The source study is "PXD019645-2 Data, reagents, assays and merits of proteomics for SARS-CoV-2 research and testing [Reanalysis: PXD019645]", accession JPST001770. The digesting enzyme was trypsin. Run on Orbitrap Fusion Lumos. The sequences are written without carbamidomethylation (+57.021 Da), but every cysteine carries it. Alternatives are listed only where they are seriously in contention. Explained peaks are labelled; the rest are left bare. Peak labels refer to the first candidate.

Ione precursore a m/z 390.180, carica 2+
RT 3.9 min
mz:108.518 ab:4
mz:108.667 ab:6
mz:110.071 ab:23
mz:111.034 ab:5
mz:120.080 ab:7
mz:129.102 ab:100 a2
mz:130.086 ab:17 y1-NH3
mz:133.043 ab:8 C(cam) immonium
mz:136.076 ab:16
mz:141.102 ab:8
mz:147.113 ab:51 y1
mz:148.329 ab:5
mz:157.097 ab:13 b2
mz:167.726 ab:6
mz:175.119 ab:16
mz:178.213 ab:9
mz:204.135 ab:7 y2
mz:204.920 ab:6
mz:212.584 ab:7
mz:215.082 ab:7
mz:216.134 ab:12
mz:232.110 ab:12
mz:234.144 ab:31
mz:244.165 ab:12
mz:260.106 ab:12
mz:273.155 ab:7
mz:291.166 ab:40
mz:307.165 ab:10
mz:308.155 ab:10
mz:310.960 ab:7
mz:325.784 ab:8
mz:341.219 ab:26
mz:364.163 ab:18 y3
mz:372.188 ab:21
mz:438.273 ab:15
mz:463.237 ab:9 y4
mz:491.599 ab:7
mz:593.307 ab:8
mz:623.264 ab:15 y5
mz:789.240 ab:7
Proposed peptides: {"GVCVCGK": "99%"}
Modified residues: only the fixed ones; Share of listed intensity explained: 39%; Cleavages seen: 5 of 6; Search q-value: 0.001; Measured neutral mass: 778.345 Da; Stretches of unproven order: G1-V2